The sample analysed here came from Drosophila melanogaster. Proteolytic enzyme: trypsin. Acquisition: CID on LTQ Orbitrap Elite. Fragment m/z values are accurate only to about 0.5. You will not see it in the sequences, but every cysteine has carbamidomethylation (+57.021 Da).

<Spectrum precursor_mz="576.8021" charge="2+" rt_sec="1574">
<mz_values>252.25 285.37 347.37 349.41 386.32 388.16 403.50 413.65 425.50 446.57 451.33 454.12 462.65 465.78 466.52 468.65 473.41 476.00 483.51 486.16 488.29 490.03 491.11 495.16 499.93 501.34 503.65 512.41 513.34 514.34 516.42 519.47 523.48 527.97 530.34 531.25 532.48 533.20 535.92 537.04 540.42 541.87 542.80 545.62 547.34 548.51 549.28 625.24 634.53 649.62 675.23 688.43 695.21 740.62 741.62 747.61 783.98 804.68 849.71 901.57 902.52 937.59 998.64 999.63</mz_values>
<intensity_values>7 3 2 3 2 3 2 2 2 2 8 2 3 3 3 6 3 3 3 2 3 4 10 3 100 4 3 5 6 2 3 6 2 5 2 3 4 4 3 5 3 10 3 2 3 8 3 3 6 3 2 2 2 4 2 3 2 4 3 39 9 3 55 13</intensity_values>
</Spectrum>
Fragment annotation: 634.53 [y6]; 747.61 [y7 +L]; 901.57 [y9 +PG]; 998.64 [y10 +P]; 499.93 [y10²⁺]; 548.51 [y11²⁺ +P]; 252.25 [b3 +GPP]; 349.41 [b4 +P]; 519.47 [b6 +GL]; 516.42 [y5-NH3]; 491.11 [y10-H2O²⁺]; 501.34 [b6-H2O]; 902.52 [y9+i]; 999.63 [y10+i]
Interpretation: GPPPGLTANSNK - 99%
Modified residues: none; Formula: C49H81N15O17; Calculated mass: 1151.5935 Da; Precursor mass error: -3.3 ppm; Share of listed intensity explained: 62%; Bonds covered: 6 of 11; Source protein: Protein Gawky (gw, Q8SY33); Position in protein: 1062-1073; Observed mass: 1151.590 Da; Residues the ladder does not order: T7-K12